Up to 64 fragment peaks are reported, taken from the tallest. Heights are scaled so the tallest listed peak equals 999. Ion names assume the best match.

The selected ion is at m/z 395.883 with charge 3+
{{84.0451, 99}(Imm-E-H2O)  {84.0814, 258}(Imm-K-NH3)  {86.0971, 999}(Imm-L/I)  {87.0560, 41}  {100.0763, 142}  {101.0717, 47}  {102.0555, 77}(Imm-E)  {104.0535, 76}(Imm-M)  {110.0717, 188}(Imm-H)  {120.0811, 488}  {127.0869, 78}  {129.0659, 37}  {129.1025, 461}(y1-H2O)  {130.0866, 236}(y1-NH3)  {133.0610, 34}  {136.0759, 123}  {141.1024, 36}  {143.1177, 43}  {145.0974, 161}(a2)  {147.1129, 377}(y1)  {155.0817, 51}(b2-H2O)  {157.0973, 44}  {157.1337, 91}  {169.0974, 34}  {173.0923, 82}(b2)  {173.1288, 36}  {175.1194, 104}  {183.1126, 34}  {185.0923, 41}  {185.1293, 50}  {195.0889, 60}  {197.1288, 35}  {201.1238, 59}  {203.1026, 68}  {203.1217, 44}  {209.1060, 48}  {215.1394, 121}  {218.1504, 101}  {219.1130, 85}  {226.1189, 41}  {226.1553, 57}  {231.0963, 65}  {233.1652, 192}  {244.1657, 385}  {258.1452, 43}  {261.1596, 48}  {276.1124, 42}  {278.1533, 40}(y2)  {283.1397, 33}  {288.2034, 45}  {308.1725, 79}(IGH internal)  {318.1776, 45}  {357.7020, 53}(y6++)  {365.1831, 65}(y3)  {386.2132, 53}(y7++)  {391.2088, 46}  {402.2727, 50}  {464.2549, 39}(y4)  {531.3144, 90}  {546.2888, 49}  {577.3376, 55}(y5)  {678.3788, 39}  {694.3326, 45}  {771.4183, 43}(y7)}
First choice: ATEIGHLVSMK
ID confidence: confident
Chemical formula: C51H88N14O16S; Monoisotopic mass: 1184.6223 Da; Cleavages seen: 8 of 10; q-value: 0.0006; Protein match: DNA replication licensing factor MCM7 (mcm-7, O16297); Protein's organism: Caenorhabditis elegans

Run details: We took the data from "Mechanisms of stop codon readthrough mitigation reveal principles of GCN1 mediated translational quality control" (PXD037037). Organisms in this study: Caenorhabditis elegans and Homo sapiens. Digestion was done with trypsin. The fragmentation method was HCD, and the measurements were made on Q Exactive HF.